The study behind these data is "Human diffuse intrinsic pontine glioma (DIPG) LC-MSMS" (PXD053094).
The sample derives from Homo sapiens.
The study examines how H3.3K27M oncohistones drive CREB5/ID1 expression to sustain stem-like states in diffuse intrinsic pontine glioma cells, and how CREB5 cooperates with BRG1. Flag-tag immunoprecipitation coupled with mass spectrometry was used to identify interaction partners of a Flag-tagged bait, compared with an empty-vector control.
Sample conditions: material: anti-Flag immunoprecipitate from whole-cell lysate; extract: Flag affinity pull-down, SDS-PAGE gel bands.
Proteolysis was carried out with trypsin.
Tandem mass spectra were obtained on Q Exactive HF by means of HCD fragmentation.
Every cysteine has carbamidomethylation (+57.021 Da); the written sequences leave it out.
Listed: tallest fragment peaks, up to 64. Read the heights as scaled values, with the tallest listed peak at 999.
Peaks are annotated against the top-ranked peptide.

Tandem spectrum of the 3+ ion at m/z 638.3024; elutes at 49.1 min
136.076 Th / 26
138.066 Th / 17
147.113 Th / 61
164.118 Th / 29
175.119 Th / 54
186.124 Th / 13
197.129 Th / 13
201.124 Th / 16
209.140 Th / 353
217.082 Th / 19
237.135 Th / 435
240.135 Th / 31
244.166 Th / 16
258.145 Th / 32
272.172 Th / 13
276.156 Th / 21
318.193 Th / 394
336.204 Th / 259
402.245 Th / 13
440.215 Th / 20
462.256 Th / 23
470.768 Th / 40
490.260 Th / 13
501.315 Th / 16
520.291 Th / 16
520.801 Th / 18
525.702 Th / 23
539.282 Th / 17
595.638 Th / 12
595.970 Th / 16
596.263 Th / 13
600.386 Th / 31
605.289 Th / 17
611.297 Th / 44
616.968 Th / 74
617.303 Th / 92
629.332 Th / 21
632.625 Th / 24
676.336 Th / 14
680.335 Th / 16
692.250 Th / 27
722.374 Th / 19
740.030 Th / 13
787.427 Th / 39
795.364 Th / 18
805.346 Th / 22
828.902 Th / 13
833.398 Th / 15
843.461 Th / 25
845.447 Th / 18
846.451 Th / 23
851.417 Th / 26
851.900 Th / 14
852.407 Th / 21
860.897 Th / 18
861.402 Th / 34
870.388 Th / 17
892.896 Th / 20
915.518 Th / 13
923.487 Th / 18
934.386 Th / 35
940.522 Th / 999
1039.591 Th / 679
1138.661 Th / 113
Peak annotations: {"147.11": "y(1) +K", "276.16": "y(2) +E", "462.26": "y(4) +SV", "722.37": "y(6) +M(+15.99)L", "851.42": "y(7) +E", "490.26": "y(8) 2+ +K", "892.90": "y(15) 2+", "186.12": "b(2) +KG", "692.25": "b(6)", "805.35": "b(7) +L", "934.39": "b(8) +E", "596.26": "b(10) 2+ +KE", "258.15": "y(2)-H2O", "915.52": "y(8)-CH4SO", "860.90": "y(15)-CH4SO 2+", "870.39": "b(8)-CH4SO", "616.97": "prec-CH4SO 3+", "632.63": "prec-NH3 3+", "617.30": "prec-CH4SO 3+ 13C", "861.40": "y(15)-CH4SO 2+ 13C"}
ID: KGDM(+15.99)DELEKEM(+15.99)LSVEK
Posterior probability: 90%
Modified residues: oxidation on M4 and oxidation on M11 | Chemical formula: C78H133N19O32S2 | Monoisotopic mass: 1911.8805 Da | Cleavages seen: 10 of 15 | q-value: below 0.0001 | Protein: Structural maintenance of chromosomes protein 1A (SMC1A, Q14683) | Protein positions: 330-345 | Protein's organism: Homo sapiens | Observed mass: 1911.885 Da | Order not shown by the fragments: D3-E6, M11-L12, S13-V14